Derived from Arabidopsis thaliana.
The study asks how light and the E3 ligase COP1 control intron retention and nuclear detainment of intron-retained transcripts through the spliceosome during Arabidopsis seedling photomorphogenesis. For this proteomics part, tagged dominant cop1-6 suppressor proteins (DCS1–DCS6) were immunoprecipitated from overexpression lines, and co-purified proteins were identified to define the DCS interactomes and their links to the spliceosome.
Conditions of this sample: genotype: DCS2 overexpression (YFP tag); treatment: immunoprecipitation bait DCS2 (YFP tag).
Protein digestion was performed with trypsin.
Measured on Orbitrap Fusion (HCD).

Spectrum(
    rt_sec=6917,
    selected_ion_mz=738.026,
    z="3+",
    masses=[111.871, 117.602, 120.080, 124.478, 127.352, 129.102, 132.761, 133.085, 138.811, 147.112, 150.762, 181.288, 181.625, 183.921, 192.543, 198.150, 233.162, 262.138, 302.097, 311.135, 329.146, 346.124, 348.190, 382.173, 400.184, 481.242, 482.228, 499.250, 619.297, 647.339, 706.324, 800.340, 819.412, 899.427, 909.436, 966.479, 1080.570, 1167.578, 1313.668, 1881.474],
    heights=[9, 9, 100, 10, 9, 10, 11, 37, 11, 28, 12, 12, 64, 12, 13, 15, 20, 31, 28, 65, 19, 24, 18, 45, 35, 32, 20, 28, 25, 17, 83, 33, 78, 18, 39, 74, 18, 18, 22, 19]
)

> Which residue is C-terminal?
Lysine, symbol K.

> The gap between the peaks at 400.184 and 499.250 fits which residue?
The gap is 99.066, which matches valine (V), residue mass 99.068.

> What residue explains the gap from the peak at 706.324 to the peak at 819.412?
The match is leucine or isoleucine (L/I): gap 113.088, residue mass 113.084.

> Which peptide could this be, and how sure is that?
EAQAVADDVFSLFISEEVDK
Estimated probability: 0.99

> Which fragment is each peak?
120.080 Imm-F | 129.102 y1-H2O | 147.112 y1 | 262.138 y2 | 302.097 int(ADD) | 311.135 b3-H2O | 329.146 b3 | 346.124 int(SEE) | 348.190 int(FSL) | 382.173 b4-H2O | 400.184 b4 | 481.242 b5-H2O | 482.228 b5-NH3 | 499.250 b5 | 619.297 y5 | 706.324 y6 | 800.340 b8 | 819.412 y7 | 899.427 b9 | 966.479 y8 | 1313.668 y11

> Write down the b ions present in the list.
b3, b4, b5, b8 and b9.

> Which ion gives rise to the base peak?
m/z 120.080 represents Imm-F, namely the immonium ion of phenylalanine.

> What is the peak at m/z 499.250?
m/z 499.250, ion b5, the first 5 residues (EAQAV), charge 1+.